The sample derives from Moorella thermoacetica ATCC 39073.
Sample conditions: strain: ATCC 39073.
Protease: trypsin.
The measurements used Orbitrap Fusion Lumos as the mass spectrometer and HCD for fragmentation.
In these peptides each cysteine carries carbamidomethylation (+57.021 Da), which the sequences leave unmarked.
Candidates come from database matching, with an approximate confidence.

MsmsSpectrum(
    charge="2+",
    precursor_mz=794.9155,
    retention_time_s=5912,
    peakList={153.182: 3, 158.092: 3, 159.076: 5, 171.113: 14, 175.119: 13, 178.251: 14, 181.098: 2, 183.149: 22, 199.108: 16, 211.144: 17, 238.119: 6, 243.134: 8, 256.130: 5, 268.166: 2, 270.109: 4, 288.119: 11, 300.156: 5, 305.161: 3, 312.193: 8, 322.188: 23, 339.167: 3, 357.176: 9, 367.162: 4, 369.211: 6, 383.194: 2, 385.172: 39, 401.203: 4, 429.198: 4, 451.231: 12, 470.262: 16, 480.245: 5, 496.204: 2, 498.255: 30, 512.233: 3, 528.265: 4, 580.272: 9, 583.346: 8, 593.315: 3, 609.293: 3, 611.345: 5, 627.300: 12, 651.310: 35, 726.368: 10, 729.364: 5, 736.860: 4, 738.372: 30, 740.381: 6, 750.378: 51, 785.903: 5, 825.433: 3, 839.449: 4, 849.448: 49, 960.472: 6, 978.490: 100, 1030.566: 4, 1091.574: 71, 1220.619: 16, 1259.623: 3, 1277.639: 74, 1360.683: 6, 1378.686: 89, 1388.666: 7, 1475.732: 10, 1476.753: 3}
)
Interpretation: LPTGEIEVVAEEFR
Confidence: 99%
Alternatives: nothing close
Mods: none
Molecular formula: C71H113N17O24
Calculated monoisotopic mass: 1587.8144 Da
Precursor mass error: +1.3 ppm
Share of listed intensity explained: 91%
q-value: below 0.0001
Stretches of unproven order: none
Marked peaks: 978.49 (y8), 1378.69 (y12), 1277.64 (y11), 1091.57 (y9), 750.38 (y6), 849.45 (y7), 385.17 (int. PTGE), 651.31 (y5), 498.26 (b5), 738.37 (y13²⁺), 322.19 (y2), 183.15 (a2), 211.14 (b2), 1220.62 (y10), 470.26 (a5), 199.11 (int. PT), 171.11 (int. VA), 175.12 (y1), 627.30 (int. PTGEIE), 451.23 (y3), 288.12 (int. TGE), 1475.73 (y13), 580.27 (y4), 243.13 (int. EI), 583.35 (a6), 312.19 (b3), 1360.68 (y12-H2O), 238.12 (int. PTG-H2O), 960.47 (y8-H2O), 740.38 (b7), 369.21 (b4), 256.13 (int. PTG), 611.35 (b6), 729.36 (y13-H2O²⁺), 300.16 (int. GEI), 480.25 (b5-H2O), 159.08 (int. TG), 785.90 (prec-H2O²⁺), 401.20 (int. TGEI), 429.20 (int. GEIE), 839.45 (b8), 270.11 (int. TGE-H2O), 305.16 (y2-NH3), 1259.62 (y11-H2O), 158.09 (y1-NH3), 181.10 (int. PT-H2O)